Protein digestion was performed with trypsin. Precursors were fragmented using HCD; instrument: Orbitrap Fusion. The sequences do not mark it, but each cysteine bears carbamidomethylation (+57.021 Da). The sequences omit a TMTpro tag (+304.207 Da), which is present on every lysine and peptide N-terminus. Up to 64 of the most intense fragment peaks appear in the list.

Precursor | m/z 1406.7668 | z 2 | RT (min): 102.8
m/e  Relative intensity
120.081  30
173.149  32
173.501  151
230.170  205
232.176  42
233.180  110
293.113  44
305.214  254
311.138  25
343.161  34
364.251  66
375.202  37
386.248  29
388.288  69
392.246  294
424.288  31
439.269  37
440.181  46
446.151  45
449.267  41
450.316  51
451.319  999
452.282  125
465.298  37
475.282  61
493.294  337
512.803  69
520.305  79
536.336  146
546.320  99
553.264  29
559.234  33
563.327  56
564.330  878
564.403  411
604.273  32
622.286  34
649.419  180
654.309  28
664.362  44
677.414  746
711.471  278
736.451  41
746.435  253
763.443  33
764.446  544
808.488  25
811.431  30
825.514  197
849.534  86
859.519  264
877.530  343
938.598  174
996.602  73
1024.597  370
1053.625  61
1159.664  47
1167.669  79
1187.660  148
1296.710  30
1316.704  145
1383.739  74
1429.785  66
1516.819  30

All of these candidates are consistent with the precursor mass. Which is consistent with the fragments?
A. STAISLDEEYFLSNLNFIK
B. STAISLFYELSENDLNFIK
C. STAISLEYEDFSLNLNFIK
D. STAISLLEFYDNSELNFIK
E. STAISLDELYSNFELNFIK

B fits best. b and y ions that find a matching peak: 11 for A, 20 for B, 11 for C, 13 for D and 11 for E.

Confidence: 99%
Marked peaks: 120.081 -> Imm-F, 293.113 -> int(YE), 305.214 -> whole tag, 311.138 -> int(FY), 343.161 -> int(NDL), 364.251 -> a(1), 375.202 -> int(LNF), 392.246 -> b(1), 440.181 -> int(FYE), 446.151 -> int(SEND), 451.319 -> y(1), 465.298 -> a(2), 475.282 -> b(2)-H2O, 493.294 -> b(2), 536.336 -> a(3), 546.320 -> b(3)-H2O, 553.264 -> int(LFYE), 564.330 -> b(3), 564.403 -> y(2), 649.419 -> a(4), 677.414 -> b(4), 711.471 -> y(3), 736.451 -> a(5), 746.435 -> b(5)-H2O, 764.446 -> b(5), 808.488 -> y(4)-NH3, 825.514 -> y(4), 849.534 -> a(6), 859.519 -> b(6)-H2O, 877.530 -> b(6), 938.598 -> y(5), 996.602 -> a(7), 1024.597 -> b(7), 1053.625 -> y(6), 1159.664 -> a(8), 1167.669 -> y(7), 1187.660 -> b(8), 1296.710 -> y(8), 1316.704 -> b(9), 1383.739 -> y(9), 1429.785 -> b(10), 1516.819 -> b(11)